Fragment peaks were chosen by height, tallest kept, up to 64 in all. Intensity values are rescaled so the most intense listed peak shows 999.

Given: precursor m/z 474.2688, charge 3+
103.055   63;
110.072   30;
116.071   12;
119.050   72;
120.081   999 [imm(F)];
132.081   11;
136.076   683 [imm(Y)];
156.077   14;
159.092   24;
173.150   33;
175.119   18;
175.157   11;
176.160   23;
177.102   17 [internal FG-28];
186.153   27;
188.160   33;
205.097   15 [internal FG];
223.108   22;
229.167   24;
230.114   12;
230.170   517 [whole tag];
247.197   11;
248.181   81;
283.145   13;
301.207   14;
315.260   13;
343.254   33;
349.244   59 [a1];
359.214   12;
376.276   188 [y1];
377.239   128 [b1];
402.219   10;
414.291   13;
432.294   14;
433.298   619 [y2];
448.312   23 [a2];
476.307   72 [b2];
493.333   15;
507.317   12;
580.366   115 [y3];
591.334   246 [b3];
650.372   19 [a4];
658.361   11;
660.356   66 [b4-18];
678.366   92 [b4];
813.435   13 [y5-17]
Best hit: [+229.1629]-FVDSYFGK[+229.1629]
Estimated confidence: very high, 99%
Chemical formula: C63[13C]8H103N11[15N]2O17; Bond coverage: 7 of 7; From protein: 60S ribosomal protein L6 (EHUX00137_LOCUS25128, A0A7S3WJL4); Protein positions: 114-121; Taxon: Emiliania huxleyi; Measured neutral mass: 1419.785 Da; Order not fixed by the main ion series: none

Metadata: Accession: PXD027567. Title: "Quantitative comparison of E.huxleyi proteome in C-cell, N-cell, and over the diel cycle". This one is from Emiliania huxleyi. The sample was digested using trypsin. Instrument: Q Exactive HF; fragmentation: HCD.